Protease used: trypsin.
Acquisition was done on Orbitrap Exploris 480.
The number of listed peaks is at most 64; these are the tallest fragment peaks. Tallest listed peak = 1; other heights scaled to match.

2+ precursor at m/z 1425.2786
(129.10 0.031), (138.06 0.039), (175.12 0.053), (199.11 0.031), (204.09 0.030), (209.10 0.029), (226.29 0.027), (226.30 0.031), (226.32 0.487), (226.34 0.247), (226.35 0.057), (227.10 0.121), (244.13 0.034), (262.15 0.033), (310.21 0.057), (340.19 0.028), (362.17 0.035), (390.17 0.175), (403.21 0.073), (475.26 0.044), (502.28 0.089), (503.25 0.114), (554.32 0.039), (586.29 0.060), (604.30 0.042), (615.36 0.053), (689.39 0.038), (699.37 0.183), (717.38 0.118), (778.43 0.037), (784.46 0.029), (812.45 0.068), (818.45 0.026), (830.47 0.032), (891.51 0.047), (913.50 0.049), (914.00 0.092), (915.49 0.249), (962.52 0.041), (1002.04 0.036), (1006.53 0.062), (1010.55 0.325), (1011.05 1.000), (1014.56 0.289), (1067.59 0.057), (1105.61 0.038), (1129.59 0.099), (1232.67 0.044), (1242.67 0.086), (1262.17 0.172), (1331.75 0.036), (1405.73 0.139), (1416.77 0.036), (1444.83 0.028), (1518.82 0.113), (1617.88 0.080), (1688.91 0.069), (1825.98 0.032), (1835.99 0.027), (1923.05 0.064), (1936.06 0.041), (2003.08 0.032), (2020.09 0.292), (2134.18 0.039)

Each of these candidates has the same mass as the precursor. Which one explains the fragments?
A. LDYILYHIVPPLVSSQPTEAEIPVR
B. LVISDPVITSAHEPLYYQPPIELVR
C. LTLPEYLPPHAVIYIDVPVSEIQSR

C. Compare the matched b and y ions: 3 for A, 1 for B and 22 for C.

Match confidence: confident, 99%
Peak identities: 175.12 (y1), 199.11 (internal-PE-28), 209.10 (internal-HA), 227.10 (internal-PE), 262.15 (y2), 310.21 (b3-18), 340.19 (internal-LPE), 390.17 (internal-PEY), 403.21 (internal-PPHA), 502.28 (internal-PPHAV), 503.25 (internal-LPEY), 554.32 (b5), 615.36 (internal-PPHAVI), 689.39 (a6), 699.37 (b6-18), 717.38 (b6), 812.45 (b7-18), 830.47 (b7), 913.50 (y16^2), 914.00 (y16^2 13C), 915.49 (y8), 1010.55 (y18^2), 1014.56 (y9), 1129.59 (y10), 1232.67 (b11), 1242.67 (y11), 1331.75 (b12), 1405.73 (y12), 1416.77 (parent-17^2), 1444.83 (b13), 1518.82 (y13), 1617.88 (y14), 1688.91 (y15), 1825.98 (y16), 1835.99 (b16), 1923.05 (y17), 2020.09 (y18)